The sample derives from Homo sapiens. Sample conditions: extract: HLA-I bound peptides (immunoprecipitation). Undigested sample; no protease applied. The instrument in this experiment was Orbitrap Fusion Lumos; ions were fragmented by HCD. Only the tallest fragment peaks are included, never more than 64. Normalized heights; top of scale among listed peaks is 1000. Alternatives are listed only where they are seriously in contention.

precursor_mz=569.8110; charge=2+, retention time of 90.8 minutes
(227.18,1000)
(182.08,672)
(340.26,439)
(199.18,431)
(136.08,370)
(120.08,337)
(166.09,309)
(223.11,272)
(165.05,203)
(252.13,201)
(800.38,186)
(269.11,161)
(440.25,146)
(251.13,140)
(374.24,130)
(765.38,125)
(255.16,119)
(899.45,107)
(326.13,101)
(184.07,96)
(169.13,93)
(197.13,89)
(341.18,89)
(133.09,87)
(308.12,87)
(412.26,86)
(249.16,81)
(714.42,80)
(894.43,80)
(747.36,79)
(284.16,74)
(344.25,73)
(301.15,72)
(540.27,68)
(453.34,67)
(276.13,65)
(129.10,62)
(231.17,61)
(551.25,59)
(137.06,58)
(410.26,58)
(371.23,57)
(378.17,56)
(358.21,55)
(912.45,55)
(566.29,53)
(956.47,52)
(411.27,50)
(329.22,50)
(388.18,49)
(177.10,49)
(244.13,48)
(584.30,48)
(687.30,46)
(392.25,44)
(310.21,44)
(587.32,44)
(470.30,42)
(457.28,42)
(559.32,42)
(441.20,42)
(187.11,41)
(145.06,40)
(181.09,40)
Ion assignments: y1 182.08, y2 269.11, y3 326.13, y8 765.38, y9 912.45, b2 227.18, b3 374.24, b7 714.42, y3-H2O 308.12, y6-H2O 551.25, y8-H2O 747.36, y9-H2O 894.43, a2 199.18, SG internal 145.06, PV-CO internal 169.13, VS internal 187.11, PV internal 197.13, VSG internal 244.13, PVS internal 284.16, SGVG internal 301.15, PVSG internal 341.18, LFP internal 358.21, PVSGV internal 440.25, LFPV internal 457.28, imm F 120.08, imm Y 136.08
Top hit: ILFPVSGVGSY
Probability: 0.99
Modifications: none; Chemical formula: C55H83N11O15; Theoretical neutral mass: 1137.6070 Da; Precursor mass error: +0.4 ppm; Matched intensity: 56%; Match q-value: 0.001; Species: Homo sapiens; Neutral mass: 1137.607 Da; Order taken from the database: P4-G7